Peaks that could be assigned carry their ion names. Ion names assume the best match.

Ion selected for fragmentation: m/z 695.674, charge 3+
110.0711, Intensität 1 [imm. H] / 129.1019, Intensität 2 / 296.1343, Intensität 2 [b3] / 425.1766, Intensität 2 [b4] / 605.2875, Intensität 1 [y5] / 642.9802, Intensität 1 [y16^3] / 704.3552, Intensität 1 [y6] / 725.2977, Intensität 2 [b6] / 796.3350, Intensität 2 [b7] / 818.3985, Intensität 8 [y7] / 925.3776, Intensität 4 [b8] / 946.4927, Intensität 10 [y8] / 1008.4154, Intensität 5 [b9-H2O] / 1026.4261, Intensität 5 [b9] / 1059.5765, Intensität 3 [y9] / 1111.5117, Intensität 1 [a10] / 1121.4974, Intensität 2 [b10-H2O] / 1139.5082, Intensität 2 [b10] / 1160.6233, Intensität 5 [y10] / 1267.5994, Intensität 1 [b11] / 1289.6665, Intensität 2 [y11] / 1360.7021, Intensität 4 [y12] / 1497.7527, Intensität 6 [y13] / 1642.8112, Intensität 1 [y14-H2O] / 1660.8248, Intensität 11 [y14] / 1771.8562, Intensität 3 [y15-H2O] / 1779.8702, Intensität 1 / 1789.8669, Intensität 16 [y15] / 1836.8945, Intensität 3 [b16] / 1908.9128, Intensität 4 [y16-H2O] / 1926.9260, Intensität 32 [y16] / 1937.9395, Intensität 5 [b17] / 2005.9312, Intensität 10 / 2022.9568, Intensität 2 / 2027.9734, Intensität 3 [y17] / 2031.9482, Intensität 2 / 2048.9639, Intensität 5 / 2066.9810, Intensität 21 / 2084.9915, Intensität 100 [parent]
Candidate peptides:
1) GTHEYHAETIKNVREATE (firm)
Formula: C88H137N27O32 | Monoisotopic mass: 2083.9923 Da | Backbone bonds with an ion: 15 of 17 | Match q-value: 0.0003 | Order taken from the database: R14-A16

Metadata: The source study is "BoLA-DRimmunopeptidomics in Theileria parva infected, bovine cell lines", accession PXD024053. Sample from Bos taurus. Immunopeptidomics of Theileria parva-infected bovine lymphocyte cell lines with defined BoLA genotypes, to identify parasite peptides presented by BoLA-I and BoLA-DR as candidate T-cell antigens. These runs hold BoLA-DR (ILA-21) eluted peptides from individual cell lines, split into pooled odd and even HPLC fractions. Cell lysis, BoLA-I depletion then BoLA-DR immunoaffinity capture (ILA-21), acid elution, RP-HPLC fractionation with odd/even pooling; nanoLC-MS/MS on PepMap C18, HCD top20 on Orbitrap Fusion Lumos or Q Exactive HF-X. Enzyme: none (no digestion step).